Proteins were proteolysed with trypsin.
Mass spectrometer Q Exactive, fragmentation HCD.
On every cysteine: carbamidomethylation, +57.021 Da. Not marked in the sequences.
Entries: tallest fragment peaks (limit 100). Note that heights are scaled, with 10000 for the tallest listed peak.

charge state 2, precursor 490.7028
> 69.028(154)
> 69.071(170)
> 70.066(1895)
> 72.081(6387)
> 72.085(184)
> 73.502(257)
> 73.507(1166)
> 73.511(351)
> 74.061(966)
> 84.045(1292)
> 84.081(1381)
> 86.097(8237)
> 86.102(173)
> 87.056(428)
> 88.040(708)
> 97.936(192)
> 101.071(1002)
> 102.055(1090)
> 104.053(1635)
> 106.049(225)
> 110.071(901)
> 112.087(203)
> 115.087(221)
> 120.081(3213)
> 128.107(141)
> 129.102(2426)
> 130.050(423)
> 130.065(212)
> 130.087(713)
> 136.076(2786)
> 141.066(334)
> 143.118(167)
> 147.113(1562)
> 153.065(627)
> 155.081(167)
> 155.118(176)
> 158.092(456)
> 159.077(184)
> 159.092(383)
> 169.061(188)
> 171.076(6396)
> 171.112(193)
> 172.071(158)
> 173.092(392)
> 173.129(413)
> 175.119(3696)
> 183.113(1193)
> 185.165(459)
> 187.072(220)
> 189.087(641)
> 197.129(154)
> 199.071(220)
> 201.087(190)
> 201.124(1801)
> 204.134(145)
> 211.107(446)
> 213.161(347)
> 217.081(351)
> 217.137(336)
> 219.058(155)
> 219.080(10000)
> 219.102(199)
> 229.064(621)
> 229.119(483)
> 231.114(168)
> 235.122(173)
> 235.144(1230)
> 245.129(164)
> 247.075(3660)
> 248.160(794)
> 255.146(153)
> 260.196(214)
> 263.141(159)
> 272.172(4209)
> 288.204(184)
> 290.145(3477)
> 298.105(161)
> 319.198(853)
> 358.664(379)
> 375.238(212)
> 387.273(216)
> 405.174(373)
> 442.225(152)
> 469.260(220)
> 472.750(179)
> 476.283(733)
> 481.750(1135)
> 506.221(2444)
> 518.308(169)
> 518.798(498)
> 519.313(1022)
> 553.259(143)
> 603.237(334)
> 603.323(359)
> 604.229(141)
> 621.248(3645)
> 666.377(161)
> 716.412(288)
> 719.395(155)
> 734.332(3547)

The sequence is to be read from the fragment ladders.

Neutral precursor mass: 979.391 Da, from m/z 490.7028 at charge 2+.

y ladder (C-terminus first), start = water + proton (19.018):
y1 175.119: +156.101 = R
y2 290.145: +115.026 = D
y3 405.174: +115.029 = D
y4 506.221: +101.047 = T
y5 621.248: +115.027 = D
y6 734.332: +113.084 = L/I
From the last y ion to the whole peptide (MH+): 246.07 = a gap (could be D + M, in either order)

So far the sequence reads [gap 246.07]LDTDDR, with masses in place of the unread parts. L is written for L/I.

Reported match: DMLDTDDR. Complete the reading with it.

246.07 Da is DM, whose residues add up to 246.067.
Whole peptide: calculated 979.392 Da, measured 979.391.

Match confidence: 99%
Peaks accounted for:
175.12 y1
290.15 y2
405.17 y3
506.22 y4
621.25 y5
734.33 y6
247.08 b2
158.09 y1-NH3
603.24 y5-H2O
358.66 y6-H2O++
229.06 b2-H2O
88.04 a1
219.08 a2
189.09 int. DT-CO
199.07 int. DT-H2O
201.12 int. LD-CO
217.08 int. DT
229.12 int. LD
74.06 imm(T)
86.10 imm(L/I)
104.05 imm(M)
112.09 imm(R-NH3)